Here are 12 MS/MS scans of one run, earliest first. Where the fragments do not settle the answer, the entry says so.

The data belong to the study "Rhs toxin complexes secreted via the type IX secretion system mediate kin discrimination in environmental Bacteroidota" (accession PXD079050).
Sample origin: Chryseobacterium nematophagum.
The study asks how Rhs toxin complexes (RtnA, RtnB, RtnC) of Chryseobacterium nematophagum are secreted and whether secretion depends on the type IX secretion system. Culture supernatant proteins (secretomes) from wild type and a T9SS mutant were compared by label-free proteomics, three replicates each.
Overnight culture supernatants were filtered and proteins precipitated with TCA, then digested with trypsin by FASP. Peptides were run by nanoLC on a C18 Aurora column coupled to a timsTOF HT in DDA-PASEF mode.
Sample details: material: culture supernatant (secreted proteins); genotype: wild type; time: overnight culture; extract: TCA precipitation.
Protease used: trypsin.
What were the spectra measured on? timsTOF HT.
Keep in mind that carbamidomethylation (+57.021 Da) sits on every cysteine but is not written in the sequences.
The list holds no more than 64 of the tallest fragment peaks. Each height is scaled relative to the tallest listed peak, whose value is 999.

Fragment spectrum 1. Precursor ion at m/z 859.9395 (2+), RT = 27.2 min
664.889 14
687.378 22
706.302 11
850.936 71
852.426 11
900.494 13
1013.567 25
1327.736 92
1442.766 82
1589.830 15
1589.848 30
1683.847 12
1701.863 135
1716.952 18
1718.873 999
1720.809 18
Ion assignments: y6 (687.38), y8 (900.49), y9 (1013.57), y12 (1327.74), y13 (1442.77), y14 (1589.83), b6 (706.30), precursor-H2O^2+ (850.94), precursor (1718.87)
Peptide matches: {"EFN(deam)GKELNVSEAKPR": "90%"}
Mods: deamidation on N3
Theoretical neutral mass: 1717.8635 Da
Precursor error: +0.5 ppm
Intensity explained: 85%
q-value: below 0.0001
Source protein: RNA-binding protein (D1631_10345, A0A3M7TI25)

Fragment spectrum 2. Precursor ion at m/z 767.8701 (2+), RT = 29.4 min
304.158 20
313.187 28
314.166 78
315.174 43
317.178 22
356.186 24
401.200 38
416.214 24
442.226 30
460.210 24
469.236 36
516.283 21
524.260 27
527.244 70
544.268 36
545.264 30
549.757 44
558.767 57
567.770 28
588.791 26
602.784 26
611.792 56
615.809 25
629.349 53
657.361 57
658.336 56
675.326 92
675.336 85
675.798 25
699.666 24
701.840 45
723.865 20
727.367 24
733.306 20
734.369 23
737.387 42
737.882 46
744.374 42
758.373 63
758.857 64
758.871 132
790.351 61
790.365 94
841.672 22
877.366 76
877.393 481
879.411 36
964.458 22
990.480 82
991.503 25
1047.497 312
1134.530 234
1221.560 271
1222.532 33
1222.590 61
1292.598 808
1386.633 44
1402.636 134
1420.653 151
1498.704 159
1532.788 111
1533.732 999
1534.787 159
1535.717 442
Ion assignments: y2 (304.16), y5 (675.33), y6 (790.35), y7 (877.39), y8 (990.48), y9 (1047.50), y9^2+ (524.26), y10 (1134.53), y10^2+ (567.77), y11 (1221.56), y12 (1292.60), y13 (1420.65), b3 (313.19), b6 (544.27), b7 (657.36), b8 (744.37), y10-H2O^2+ (558.77), y13-H2O (1402.64), b5-H2O (469.24), b6-NH3 (527.24), b8-NH3 (727.37), precursor-H2O^2+ (758.37), precursor-NH3^2+ (758.86), precursor (1533.73), precursor-H2O^2+ iso1 (758.87)
Peptide matches: {"IQASSGLSDEEIER isolated at M+1": "80%", "IQ(deam)ASSGLSDEEIER": "10%"}
The extra dalton could be deamidation or an isotope peak.
Source protein: Chaperone protein DnaK (dnaK, A0A3M7LBM4)

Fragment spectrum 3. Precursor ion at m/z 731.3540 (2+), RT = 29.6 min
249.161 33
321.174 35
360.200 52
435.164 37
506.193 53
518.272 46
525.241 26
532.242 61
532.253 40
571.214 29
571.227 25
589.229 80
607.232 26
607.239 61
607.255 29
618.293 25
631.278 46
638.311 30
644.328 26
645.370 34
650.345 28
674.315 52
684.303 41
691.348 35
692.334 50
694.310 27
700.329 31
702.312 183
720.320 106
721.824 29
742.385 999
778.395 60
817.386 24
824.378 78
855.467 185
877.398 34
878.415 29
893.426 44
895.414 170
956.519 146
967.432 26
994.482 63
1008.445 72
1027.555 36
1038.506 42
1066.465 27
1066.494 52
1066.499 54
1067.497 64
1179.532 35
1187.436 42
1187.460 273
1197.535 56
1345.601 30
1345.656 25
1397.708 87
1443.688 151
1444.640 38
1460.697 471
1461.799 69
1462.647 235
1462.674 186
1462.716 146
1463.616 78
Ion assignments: y3 (360.20), y5 (532.24), y7 (742.39), y8 (855.47), y9 (956.52), y10 (1027.56), b5 (506.19), b6 (607.24), b7 (720.32), b8 (817.39), b6-H2O (589.23), b7-H2O (702.31), b11-CH4SO (1038.51), a7 (692.33)
Peptide matches: {"TGQ(deam)M(ox)ATIPIGDQGR": "95%"}
Mods: deamidation on Q3 and oxidation on M4
Theoretical neutral mass: 1460.6929 Da
Precursor error: +0.3 ppm
Intensity explained: 38%
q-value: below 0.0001

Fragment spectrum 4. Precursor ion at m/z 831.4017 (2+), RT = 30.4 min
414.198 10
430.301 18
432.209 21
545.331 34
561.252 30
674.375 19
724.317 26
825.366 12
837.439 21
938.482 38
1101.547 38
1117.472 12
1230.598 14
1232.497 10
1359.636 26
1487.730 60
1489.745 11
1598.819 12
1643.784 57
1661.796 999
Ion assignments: y4 (430.30), y5 (545.33), y6 (674.38), y7 (837.44), y8 (938.48), y9 (1101.55), y10 (1230.60), y11 (1359.64), y12 (1487.73), b4 (432.21), b5 (561.25), b6 (724.32), b7 (825.37), b9 (1117.47), b10 (1232.50), b4-H2O (414.20), precursor (1661.80)
Peptide matches: {"SSKEEYTYEN(deam)GLLK": "99%"}
Mods: deamidation on N10
Theoretical neutral mass: 1660.7832 Da
Precursor error: +3.4 ppm
Intensity explained: 95%
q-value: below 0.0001
Source protein: Teneurin-like YD-shell domain-containing protein (D1632_10710, A0A3M7LBY0)

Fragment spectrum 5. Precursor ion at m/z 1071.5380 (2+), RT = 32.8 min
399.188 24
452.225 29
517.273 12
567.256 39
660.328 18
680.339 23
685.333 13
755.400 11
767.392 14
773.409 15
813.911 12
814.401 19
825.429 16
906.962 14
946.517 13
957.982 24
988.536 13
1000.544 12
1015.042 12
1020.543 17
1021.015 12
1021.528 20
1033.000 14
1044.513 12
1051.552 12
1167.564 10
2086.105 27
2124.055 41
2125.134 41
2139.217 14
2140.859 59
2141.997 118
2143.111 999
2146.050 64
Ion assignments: y4 (452.23), y5 (567.26), y6 (680.34), y10 (1167.56), y12^2+ (685.33), y15^2+ (813.91), y17^2+ (906.96), b7 (660.33), b8 (773.41), b4-H2O (399.19), b8-H2O (755.40)
Peptide matches: {"VETSVSGLTTTEKELN(deam)GYGR": "90%"}
Mods: deamidation on N16
Theoretical neutral mass: 2141.0488 Da
Precursor error: +5.9 ppm
Intensity explained: 12%
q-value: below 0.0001
Source protein: Teneurin-like YD-shell domain-containing protein (D1632_10710, A0A3M7LBY0)

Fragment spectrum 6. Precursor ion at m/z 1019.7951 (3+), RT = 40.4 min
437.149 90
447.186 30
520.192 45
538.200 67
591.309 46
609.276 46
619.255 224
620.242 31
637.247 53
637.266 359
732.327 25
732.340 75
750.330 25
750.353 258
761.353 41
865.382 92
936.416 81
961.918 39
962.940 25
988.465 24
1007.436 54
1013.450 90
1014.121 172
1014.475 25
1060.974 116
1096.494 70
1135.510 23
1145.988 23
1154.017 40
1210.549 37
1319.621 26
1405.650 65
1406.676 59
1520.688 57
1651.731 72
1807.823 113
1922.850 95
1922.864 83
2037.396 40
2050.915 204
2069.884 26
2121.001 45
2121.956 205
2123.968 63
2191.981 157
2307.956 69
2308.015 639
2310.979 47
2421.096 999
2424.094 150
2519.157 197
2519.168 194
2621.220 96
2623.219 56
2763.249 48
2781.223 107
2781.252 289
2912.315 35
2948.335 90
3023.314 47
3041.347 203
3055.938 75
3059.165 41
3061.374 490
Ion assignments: y5 (591.31), y9 (988.47), y14 (1520.69), y17 (1807.82), y20 (2121.00), y20^2+ (1060.97), y21 (2191.98), y21^2+ (1096.49), y22^2+ (1154.02), y23^2+ (1210.55), y24 (2519.17), b3 (437.15), b4 (538.20), b5 (637.27), b6 (750.35), b7 (865.38), b8 (936.42), b9 (1007.44), b10 (1135.51), b13 (1405.65), b15 (1651.73), y26-NH3 (2763.25), b4-H2O (520.19), b5-H2O (619.26), b6-H2O (732.34), b19-H2O (2050.92), precursor-H2O^3+ (1013.45)
Peptide matches: {"FECTVIDAAQNGVMDSSSRPNADDSTLR isolated at M+1": "60%", "FECTVIDAAQN(deam)GVMDSSSRPNADDSTLR": "30%"}
The extra dalton could be deamidation or an isotope peak.

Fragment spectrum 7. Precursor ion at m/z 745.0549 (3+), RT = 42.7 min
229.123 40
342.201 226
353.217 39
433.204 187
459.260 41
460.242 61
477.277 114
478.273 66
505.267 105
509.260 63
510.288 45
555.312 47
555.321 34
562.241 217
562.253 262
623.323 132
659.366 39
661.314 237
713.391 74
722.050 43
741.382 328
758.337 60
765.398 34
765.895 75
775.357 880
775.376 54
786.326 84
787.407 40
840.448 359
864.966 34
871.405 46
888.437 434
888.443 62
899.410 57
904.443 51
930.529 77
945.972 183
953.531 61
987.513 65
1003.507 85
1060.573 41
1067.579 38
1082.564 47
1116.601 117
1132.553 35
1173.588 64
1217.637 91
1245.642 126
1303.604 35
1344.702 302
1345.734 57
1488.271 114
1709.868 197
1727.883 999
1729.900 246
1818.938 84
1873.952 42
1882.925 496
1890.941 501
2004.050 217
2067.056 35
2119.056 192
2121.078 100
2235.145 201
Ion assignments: y4 (433.20), y5 (562.24), y6 (661.31), y7 (775.36), y8 (888.44), y9 (987.51), y11 (1173.59), y14^2+ (765.40), y16 (1727.88), y17 (1890.94), y17^2+ (945.97), y18 (2004.05), y19 (2119.06), b2 (229.12), b3 (342.20), b4 (505.27), b8 (930.53), b10 (1116.60), b11 (1245.64), b11^2+ (623.32), b12 (1344.70), y7-NH3 (758.34), y8-NH3 (871.41), y16-H2O (1709.87), y17-NH3 (1873.95), a11 (1217.64), PTKVE internal (555.31), y14^2+ iso1 (765.90)
Peptide matches: {"LDIYPTKVEGQ(deam)VINVEGNDK isolated at M+1": "90%"}
Mods: deamidation on Q11
Theoretical neutral mass: 2231.1321 Da
Intensity explained: 58%

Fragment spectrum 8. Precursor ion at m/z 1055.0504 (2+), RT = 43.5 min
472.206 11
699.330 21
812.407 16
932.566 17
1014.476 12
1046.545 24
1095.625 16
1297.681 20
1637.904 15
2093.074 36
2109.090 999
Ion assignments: y8 (932.57), y9 (1095.63), y11 (1297.68), y14 (1637.90), b4 (472.21), b6 (699.33), b7 (812.41), b9 (1014.48), precursor-NH3^2+ (1046.55), precursor (2109.09)
Peptide matches: {"N(deam)INEINISDYPKGNYILK": "50%", "NIN(deam)EINISDYPKGNYILK": "35%"}
These differ only in where the modification sits.
Source protein: T9SS C-terminal target domain-containing protein (D1632_14900, A0A3M7L9F9)

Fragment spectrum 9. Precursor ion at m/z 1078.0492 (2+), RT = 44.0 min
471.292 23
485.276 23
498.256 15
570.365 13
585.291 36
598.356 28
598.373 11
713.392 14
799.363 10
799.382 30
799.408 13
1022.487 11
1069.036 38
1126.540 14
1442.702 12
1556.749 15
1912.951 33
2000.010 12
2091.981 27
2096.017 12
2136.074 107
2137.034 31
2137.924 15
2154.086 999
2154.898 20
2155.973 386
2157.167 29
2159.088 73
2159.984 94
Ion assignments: y4 (498.26), y5 (585.29), y7 (799.38), y13 (1442.70), y14 (1556.75), y18 (1912.95), b5 (485.28), b6 (598.36), a6 (570.37), precursor-NH3^2+ (1069.04), precursor (2154.09)
Peptide matches: {"LQSGVINSDLQTVDVSSYTK isolated at M+1": "90%"}
Mods: none
Theoretical neutral mass: 2153.0852 Da
Intensity explained: 58%
Source protein: T9SS C-terminal target domain-containing protein (D1632_13500, A0A3M7L785)

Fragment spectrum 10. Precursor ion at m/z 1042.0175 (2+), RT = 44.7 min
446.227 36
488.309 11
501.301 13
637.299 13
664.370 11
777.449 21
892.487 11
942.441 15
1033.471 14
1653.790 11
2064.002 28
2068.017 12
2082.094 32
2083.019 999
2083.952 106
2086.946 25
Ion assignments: y4 (446.23), y16^2+ (942.44), b5 (501.30), b6 (664.37), b7 (777.45), b8 (892.49), precursor (2083.02)
Peptide matches: {"KATSIYLN(deam)NWMSNIPDSK": "75%", "KATSIYLNNWMSN(deam)IPDSK": "5%"}
These differ only in where the modification sits.

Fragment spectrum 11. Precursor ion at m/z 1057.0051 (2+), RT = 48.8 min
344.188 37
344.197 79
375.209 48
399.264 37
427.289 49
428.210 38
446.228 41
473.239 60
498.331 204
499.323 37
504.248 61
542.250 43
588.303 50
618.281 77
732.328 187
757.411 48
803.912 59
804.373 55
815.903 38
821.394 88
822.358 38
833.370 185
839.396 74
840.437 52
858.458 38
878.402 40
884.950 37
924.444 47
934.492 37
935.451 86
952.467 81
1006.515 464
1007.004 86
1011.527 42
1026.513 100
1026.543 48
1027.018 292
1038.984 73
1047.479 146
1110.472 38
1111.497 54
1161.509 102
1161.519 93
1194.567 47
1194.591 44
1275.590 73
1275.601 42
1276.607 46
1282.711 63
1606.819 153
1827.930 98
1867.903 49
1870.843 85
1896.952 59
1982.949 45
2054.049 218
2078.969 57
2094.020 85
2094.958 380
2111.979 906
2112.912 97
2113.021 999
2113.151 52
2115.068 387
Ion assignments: y4 (504.25), y5 (618.28), y6 (732.33), y7 (833.37), y9 (1047.48), y10 (1161.51), y16 (1870.84), b7 (839.40), b8 (952.47), b4-H2O (473.24), b7-H2O (821.39), b7-NH3 (822.36), b8-NH3 (935.45)
Peptide matches: {"ELFTSNFINDVTNNQNN(deam)K": "25%", "ELFTSNFINDVTNNQ(deam)NNK": "20%", "ELFTSNFINDVTNNQN(deam)NK": "20%"}
These differ only in where the modification sits.

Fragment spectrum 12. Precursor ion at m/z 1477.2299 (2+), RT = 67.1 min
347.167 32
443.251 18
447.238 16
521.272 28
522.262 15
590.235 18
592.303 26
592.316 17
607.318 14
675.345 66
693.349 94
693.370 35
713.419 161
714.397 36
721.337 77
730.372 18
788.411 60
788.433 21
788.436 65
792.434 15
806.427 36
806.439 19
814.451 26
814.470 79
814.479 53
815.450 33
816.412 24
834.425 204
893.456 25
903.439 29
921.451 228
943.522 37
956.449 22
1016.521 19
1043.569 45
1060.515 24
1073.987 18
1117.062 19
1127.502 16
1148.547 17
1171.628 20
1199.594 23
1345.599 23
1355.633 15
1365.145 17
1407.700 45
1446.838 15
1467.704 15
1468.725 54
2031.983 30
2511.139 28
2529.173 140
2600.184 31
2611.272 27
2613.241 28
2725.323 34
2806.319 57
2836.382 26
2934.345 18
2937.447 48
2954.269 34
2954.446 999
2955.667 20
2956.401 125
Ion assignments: y6 (713.42), y7 (814.47), y9 (1043.57), y10 (1171.63), y17 (2031.98), y17^2+ (1016.52), y22 (2611.27), b4 (443.25), b6 (721.34), b7 (834.43), b8 (921.45), b12 (1407.70), b24 (2806.32), b7-H2O (816.41), b8-H2O (903.44), a7 (806.43), a8 (893.46), precursor-H2O^2+ (1467.70)
Peptide matches: {"DILTDYLSPEFIQDMQTQTPEQIVK isolated at M+1": "70%", "DILTDYLSPEFIQ(deam)DMQTQTPEQIVK": "20%"}
The extra dalton could be deamidation or an isotope peak.
Source protein: MACPF domain-containing protein (D1632_02700, A0A3M7LDU7)